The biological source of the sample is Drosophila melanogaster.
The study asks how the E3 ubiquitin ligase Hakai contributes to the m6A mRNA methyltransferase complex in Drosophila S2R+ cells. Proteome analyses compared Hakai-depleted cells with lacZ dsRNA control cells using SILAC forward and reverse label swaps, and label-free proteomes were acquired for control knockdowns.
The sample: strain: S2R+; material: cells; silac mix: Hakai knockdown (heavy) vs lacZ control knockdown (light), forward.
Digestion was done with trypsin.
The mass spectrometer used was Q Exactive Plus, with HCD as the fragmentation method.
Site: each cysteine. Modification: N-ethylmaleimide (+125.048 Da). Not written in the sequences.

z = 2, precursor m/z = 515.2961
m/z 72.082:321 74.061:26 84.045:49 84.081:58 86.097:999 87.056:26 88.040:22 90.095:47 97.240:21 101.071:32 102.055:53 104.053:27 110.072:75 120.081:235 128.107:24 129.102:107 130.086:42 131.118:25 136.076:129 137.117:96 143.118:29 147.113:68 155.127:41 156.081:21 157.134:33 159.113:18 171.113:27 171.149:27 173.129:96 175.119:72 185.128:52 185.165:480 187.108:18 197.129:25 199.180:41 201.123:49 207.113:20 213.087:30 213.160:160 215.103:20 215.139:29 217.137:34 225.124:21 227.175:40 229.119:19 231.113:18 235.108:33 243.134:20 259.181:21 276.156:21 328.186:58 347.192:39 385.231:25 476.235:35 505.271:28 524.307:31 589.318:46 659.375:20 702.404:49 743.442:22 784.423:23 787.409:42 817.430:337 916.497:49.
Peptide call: LVDLLEAEK [0.99]
Monoisotopic mass: 1028.5754 Da
Mass error: +2.2 ppm
Intensity explained: 68%
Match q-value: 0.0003
Measured neutral mass: 1028.578 Da
Order not fixed by the main ion series: none
Identified fragments:
m/z 147.113: y1
m/z 276.156: y2
m/z 347.192: y3
m/z 476.235: y4
m/z 589.318: y5
m/z 702.404: y6
m/z 817.430: y7
m/z 916.497: y8
m/z 213.160: b2
m/z 328.186: b3
m/z 129.102: y1-H2O
m/z 130.086: y1-NH3
m/z 185.165: a2
m/z 187.108: internal VD-CO
m/z 199.180: internal LL-CO
m/z 201.123: internal DL-CO
m/z 215.103: internal VD
m/z 215.139: internal LE-CO
m/z 225.124: internal LE-H2O
m/z 227.175: internal LL
m/z 229.119: internal DL
m/z 243.134: internal LE
m/z 72.082: imm(V)
m/z 84.045: imm(E-H2O)
m/z 84.081: imm(K-NH3)
m/z 86.097: imm(L/I)
m/z 88.040: imm(D)
m/z 102.055: imm(E)